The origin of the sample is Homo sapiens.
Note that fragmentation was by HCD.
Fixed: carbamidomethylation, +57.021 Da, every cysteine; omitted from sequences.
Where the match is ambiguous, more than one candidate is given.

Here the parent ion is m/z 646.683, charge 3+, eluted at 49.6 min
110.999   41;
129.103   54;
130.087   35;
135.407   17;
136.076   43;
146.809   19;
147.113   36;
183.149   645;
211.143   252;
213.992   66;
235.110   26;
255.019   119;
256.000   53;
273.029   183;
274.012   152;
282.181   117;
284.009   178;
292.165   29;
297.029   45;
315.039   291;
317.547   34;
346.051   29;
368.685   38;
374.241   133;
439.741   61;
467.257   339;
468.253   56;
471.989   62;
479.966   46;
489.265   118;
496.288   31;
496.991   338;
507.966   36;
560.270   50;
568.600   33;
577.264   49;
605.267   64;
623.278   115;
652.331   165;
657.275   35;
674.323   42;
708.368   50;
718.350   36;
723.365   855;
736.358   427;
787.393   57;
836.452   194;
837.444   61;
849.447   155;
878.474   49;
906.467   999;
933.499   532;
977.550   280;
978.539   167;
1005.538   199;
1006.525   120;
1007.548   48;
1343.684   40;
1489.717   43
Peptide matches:
1. RYSESLLGVPIAYDNIK [99%]
Modifications: none; Elemental formula: C88H140N22O27; Calculated mass: 1937.0258 Da; Observed mass: 1937.027 Da; Stretches of unproven order: R1-S5, N15-I16
Annotation: 129.103 [y1-H2O]; 130.087 [y1-NH3]; 136.076 [imm. Y]; 147.113 [y1]; 183.149 [int PI-CO]; 211.143 [int PI]; 235.110 [int AY]; 282.181 [int PIA]; 368.685 [b6++]; 374.241 [y3]; 467.257 [y8++]; 489.265 [y4]; 560.270 [int PIAYD]; 605.267 [b5-H2O]; 623.278 [b5]; 652.331 [y5]; 708.368 [a6]; 718.350 [b6-H2O]; 723.365 [y6]; 736.358 [b6]; 836.452 [y7]; 849.447 [b7]; 878.474 [a8]; 906.467 [b8]; 933.499 [y8]; 1005.538 [b9]